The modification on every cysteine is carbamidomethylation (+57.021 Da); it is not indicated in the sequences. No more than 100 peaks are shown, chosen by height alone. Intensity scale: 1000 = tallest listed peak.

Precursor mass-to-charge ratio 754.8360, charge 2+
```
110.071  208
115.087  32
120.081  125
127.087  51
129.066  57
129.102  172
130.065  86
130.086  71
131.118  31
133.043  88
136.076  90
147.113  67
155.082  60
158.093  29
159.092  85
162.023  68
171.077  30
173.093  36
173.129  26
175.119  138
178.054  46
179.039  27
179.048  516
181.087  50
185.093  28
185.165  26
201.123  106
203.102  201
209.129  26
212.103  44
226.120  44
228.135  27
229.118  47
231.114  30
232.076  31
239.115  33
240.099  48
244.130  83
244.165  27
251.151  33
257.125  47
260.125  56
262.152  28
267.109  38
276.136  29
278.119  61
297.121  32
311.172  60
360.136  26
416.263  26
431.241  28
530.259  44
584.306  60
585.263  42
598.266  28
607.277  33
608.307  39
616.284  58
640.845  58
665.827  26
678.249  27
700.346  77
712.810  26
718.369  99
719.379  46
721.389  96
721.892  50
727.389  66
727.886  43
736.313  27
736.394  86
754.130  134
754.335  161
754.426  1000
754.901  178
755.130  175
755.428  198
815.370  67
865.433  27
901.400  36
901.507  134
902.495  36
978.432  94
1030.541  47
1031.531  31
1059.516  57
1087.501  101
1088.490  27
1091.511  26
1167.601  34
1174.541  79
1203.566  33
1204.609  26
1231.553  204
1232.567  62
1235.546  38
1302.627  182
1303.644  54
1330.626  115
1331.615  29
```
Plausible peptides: {"LCERPSGTWSGVC": "55%"}
Matched peaks:
immonium C(cam) 133.04
immonium W 159.09
y1 179.05
internal SGV-H2O 226.12
internal SGV 244.13
y2 278.12
b11-H2O++ 607.28
b11++ 616.28
b12++ 665.83
b9 1087.50
y10-H2O 1088.49
b10 1174.54
a11 1203.57
b11 1231.55
y11 1235.55
a12 1302.63
b12 1330.63

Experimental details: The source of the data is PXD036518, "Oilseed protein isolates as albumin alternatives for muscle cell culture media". Recorded for this sample: organism: Brassica napus; material: rapeseed protein isolate; extract: alkaline extraction, acid precipitation, soluble at pH 7.2, ultrafiltration 3 kDa. The protein sample was treated with trypsin for digestion. Acquisition: HCD on Orbitrap Exploris 480.